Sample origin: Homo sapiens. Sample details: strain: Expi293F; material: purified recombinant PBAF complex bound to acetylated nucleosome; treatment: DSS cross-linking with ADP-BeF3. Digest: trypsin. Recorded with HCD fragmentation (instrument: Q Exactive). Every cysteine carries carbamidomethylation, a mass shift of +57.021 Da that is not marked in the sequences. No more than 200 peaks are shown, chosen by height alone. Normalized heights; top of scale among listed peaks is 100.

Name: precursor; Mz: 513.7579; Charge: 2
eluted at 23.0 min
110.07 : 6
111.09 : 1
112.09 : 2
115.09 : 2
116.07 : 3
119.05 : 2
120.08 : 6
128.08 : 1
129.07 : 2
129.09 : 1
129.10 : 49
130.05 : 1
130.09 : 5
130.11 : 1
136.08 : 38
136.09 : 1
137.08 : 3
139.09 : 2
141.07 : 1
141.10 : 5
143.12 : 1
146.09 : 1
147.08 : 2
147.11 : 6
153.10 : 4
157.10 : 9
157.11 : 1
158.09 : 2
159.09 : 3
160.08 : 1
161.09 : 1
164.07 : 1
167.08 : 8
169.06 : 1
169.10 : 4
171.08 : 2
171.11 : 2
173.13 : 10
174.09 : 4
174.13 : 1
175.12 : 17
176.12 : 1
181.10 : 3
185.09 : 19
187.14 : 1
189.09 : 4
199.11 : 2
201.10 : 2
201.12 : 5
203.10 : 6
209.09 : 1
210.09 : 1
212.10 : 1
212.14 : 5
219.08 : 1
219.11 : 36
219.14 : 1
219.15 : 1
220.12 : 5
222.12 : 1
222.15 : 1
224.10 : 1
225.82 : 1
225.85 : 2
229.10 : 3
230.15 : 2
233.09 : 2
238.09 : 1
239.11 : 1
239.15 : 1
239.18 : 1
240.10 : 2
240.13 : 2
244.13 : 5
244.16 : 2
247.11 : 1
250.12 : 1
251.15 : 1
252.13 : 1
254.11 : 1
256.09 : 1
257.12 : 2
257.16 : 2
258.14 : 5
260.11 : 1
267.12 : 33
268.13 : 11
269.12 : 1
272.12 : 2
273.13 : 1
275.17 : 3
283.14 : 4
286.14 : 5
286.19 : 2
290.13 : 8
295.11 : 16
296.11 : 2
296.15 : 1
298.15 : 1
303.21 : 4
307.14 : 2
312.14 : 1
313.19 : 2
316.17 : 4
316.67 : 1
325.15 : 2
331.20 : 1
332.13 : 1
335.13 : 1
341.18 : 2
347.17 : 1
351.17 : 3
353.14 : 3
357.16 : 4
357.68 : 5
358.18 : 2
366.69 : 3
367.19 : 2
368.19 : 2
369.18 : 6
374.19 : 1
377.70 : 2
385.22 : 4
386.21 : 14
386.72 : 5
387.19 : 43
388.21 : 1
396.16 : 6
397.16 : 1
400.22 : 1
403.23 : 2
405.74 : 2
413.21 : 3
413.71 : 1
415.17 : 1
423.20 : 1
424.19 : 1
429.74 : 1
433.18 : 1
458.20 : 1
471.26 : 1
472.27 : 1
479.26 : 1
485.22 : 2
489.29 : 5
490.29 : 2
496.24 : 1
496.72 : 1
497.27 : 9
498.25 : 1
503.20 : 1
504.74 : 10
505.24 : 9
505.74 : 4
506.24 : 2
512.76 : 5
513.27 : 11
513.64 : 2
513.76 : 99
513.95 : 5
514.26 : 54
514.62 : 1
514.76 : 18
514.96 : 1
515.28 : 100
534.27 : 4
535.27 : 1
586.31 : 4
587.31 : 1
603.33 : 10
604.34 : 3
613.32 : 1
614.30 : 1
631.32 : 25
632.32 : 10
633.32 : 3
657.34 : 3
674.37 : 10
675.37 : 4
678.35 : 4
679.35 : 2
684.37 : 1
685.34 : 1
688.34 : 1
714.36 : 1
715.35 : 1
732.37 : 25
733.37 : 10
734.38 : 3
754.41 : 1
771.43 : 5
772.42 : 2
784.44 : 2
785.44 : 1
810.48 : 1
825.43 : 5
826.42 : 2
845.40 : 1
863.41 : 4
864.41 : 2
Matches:
  (-18.01)-EGSPANWKR | 25%
What each peak is: 112.09 = R-NH3 immonium, 141.07 = a2+, 158.09 = y1-NH3+, 159.09 = W immonium, 169.06 = b2+, 175.12 = y1+, 176.12 = y1+ 13C, 256.09 = b3+, 286.19 = y2-NH3+, 303.21 = y2+, 325.15 = a4+, 335.13 = b4-H2O+, 353.14 = b4+, 377.70 = y6-NH3++, 386.21 = y6++, 386.72 = y6++ 13C, 424.19 = b5+, 429.74 = y7++, 472.27 = y3-NH3+, 489.29 = y3+, 490.29 = y3+ 13C, 513.76 = precursor++, 514.26 = precursor++ 13C, 514.76 = precursor++ 13C2, 586.31 = y4-NH3+, 603.33 = y4+, 657.34 = y5-NH3+, 674.37 = y5+, 675.37 = y5+ 13C, 771.43 = y6+, 772.42 = y6+ 13C